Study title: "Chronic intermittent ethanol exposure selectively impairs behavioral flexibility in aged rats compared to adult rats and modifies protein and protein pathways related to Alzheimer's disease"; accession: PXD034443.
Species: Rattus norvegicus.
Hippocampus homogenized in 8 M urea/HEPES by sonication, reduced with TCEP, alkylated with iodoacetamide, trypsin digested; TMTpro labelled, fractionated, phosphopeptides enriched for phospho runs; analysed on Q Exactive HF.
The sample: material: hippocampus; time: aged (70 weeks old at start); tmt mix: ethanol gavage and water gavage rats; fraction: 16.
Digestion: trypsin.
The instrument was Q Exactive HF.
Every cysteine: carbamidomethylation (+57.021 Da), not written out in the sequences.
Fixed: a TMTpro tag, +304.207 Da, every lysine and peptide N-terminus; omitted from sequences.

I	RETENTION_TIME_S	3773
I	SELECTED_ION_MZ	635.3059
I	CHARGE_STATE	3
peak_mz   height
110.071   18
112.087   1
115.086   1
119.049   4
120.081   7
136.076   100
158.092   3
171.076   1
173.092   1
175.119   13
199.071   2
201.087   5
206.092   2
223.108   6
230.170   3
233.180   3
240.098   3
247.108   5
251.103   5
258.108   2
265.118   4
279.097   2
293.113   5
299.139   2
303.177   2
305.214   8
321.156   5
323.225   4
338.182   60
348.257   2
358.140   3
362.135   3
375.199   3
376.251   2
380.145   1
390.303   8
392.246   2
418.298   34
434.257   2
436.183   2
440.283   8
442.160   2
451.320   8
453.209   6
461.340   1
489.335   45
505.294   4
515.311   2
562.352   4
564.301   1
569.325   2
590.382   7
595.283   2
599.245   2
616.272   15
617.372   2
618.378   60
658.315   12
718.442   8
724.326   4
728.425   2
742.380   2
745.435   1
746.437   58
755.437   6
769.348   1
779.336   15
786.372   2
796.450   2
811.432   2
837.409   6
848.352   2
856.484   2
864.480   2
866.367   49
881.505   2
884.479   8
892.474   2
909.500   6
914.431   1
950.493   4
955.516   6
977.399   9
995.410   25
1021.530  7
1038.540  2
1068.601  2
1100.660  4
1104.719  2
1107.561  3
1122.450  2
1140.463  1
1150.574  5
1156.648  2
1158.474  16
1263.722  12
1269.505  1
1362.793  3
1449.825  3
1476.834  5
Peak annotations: 175.119: y1 | 338.182: y2 | 453.209: y3 | 616.272: y4 | 779.336: y5 | 866.367: y6 | 995.410: y7 | 1158.474: y8 | 418.298: b1 | 489.335: b2 | 618.378: b3 | 746.437: b4 | 909.500: b5 | 1038.540: b6 | 158.092: y1-NH3 | 321.156: y2-NH3 | 436.183: y3-NH3 | 599.245: y4-NH3 | 848.352: y6-H2O | 977.399: y7-H2O | 1140.463: y8-H2O | 1269.505: y9-NH3 | 728.425: b4-H2O | 892.474: b5-NH3 | 1107.561: b7-H2O | 390.303: a1 | 461.340: a2 | 590.382: a3 | 718.442: a4 | 881.505: a5 | 173.092: internal-AE-CO | 201.087: internal-AE | 223.108: internal-SY-CO | 240.098: internal-EQ-H2O | 251.103: internal-SY | 258.108: internal-EQ | 265.118: internal-YE-CO | 279.097: internal-YD | 293.113: internal-YE | 362.135: internal-YES-H2O | 380.145: internal-YES | 442.160: internal-YYD | 112.087: imm R-NH3 | 136.076: imm Y | 305.214: whole tag
Ranked matches:
  IAEQYESYYDYR [99%]
Mods: only the fixed ones | Monoisotopic mass: 1902.8960 Da | From protein: Dedicator of cytokinesis protein 4 (Dock4, A0A8I5ZNR8) | Measured neutral mass: 1902.896 Da | Residues whose order the peaks leave open: none